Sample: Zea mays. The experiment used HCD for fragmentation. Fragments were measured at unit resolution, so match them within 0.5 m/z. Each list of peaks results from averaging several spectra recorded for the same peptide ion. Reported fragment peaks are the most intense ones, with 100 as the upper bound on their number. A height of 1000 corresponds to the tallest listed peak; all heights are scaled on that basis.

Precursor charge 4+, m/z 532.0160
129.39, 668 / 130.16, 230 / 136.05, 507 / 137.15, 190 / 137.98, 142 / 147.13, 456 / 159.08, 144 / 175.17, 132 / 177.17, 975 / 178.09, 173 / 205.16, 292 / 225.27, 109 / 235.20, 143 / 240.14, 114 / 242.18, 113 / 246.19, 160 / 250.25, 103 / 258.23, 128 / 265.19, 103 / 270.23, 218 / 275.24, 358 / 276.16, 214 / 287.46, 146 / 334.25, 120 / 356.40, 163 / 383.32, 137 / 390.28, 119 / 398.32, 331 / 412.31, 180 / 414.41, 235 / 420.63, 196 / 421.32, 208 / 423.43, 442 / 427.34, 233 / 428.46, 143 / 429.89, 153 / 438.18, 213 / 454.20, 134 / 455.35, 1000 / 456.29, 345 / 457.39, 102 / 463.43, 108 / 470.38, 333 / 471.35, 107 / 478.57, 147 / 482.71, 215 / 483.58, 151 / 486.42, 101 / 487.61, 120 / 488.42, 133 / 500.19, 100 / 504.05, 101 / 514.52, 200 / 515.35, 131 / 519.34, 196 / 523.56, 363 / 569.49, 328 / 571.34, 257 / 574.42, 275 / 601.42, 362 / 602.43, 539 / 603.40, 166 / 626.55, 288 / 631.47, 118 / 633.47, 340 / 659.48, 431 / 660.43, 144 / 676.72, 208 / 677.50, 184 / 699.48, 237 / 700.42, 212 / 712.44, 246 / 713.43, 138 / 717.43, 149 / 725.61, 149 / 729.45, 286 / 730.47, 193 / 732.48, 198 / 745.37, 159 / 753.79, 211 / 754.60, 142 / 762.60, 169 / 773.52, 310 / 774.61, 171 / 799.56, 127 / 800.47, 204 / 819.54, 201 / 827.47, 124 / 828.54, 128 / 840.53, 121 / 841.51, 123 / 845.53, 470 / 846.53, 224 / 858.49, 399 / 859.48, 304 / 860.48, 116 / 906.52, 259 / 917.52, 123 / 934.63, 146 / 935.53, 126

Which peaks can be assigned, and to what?
147.13 = y1; 275.24 = y2; 390.28 = y3; 845.53 = y7; 423.43 = y7++; 569.49 = y9++; 626.55 = y10++; 762.60 = y13++; 270.23 = b2; 398.32 = b3; 455.35 = b4; 602.43 = b5; 659.48 = b6; 773.52 = b7; 258.23 = y2-NH3; 136.05 = immonium Y; 456.29 = b4 iso1; 603.40 = b5 iso1; 660.43 = b6 iso1; 774.61 = b7 iso1; 846.53 = y7 iso1

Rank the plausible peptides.
RIQGFGNTNYEPSRDDKK
ID confidence: 99%

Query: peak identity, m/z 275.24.
The identity of the m/z 275.24 peak is y2: the last 2 residues (KK), charge 1+.